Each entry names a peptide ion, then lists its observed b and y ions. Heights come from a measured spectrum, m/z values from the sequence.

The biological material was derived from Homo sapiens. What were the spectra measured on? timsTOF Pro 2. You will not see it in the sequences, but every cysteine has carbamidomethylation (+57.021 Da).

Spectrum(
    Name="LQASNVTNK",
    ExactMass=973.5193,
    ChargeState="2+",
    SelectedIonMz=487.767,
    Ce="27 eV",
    ions={261.156: (999, "y2"), 362.203: (593, "y3"), 575.315: (470, "y5"), 662.347: (197, "y6"), 733.384: (401, "y7"), 861.442: (639, "y8")}
)

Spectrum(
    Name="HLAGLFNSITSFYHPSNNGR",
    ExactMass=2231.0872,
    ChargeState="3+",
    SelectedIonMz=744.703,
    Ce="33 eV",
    ions={251.150: (999, "b2"), 492.293: (238, "b5"), 640.294: (561, "y11^2"), 644.311: (485, "y6"), 753.404: (344, "b7"), 781.370: (370, "y7"), 797.374: (340, "y14^2"), 840.436: (357, "b8"), 927.450: (204, "y16^2"), 944.433: (442, "y8"), 953.520: (383, "b9"), 991.479: (497, "y18^2"), 1091.502: (42, "y9"), 1178.534: (166, "y10"), 1279.581: (204, "y11")}
)

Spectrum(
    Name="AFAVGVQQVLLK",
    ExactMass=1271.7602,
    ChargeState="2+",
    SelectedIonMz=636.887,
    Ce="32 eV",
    ions={290.150: (885, "b3"), 373.281: (563, "y3"), 389.218: (531, "b4"), 446.240: (247, "b5"), 600.408: (607, "y5"), 728.466: (999, "y6"), 827.535: (519, "y7"), 884.556: (689, "y8"), 983.625: (329, "y9"), 1054.662: (57, "y10")}
)

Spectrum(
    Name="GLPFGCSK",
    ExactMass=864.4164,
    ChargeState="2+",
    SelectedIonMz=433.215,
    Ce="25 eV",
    ions={234.145: (403, "y2"), 394.175: (319, "y3"), 451.197: (298, "y4"), 598.265: (999, "y5"), 695.318: (238, "y6")}
)

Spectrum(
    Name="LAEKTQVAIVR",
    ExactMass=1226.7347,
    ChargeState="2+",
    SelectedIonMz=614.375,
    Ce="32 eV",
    ions={274.187: (699, "y2"), 314.171: (999, "b3"), 671.372: (539, "b6"), 914.578: (889, "y8"), 954.562: (110, "b9"), 1043.621: (400, "y9"), 1053.630: (669, "b10"), 1114.658: (110, "y10")}
)